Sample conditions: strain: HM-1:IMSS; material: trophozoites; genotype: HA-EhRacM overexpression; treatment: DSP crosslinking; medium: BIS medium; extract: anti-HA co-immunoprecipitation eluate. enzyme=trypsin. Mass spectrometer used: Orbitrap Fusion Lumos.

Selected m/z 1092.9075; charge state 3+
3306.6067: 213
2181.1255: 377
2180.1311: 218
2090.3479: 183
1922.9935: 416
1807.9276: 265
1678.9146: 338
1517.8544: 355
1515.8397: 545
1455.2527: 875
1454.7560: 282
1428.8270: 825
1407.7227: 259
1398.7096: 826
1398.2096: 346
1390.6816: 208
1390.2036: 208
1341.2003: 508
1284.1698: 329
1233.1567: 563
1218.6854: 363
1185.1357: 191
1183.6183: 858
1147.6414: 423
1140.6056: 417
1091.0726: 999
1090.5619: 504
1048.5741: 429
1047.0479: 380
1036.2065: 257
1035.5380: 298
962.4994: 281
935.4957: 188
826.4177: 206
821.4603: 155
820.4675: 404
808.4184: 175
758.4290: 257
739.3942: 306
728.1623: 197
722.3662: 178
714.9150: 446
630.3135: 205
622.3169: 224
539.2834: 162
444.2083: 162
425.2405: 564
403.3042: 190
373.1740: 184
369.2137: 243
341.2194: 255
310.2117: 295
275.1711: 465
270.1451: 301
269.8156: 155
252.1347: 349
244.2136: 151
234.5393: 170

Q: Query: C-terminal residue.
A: Lysine, symbol K.

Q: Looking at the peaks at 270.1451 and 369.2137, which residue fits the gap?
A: The gap amounts to 99.0686; the matching residue is valine (V) at residue mass 99.0684.

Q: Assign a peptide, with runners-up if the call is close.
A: ATPVLDNTVSVSGIDEYSPLAVIDREFIAGK [high]

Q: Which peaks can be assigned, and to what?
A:
1091.0726: y(20)^2+i
1455.2527: y(27)^2+i
1183.6183: y(22)^2
1398.7096: y(26)^2+i
1428.8270: y(13)
425.2405: int(PVLD)
1233.1567: y(23)^2
1515.8397: y(14)
1090.5619: y(20)^2
275.1711: y(3)
714.9150: y(13)^2
1048.5741: y(9)
1147.6414: y(10)
1922.9935: y(17)
820.4675: y(7)
1047.0479: y(19)^2
2181.1255: y(20)+i
1218.6854: y(11)
252.1347: b(3)-H2O
1398.2096: y(26)^2
1678.9146: y(15)
270.1451: b(3)
1035.5380: y(29)^3
310.2117: int(PVL)
1454.7560: y(27)^2
758.4290: y(14)^2
341.2194: a(4)
369.2137: b(4)
2180.1311: y(20)
935.4957: y(8)
373.1740: int(SGID)
539.2834: int(PVLDN)
444.2083: int(LDNT)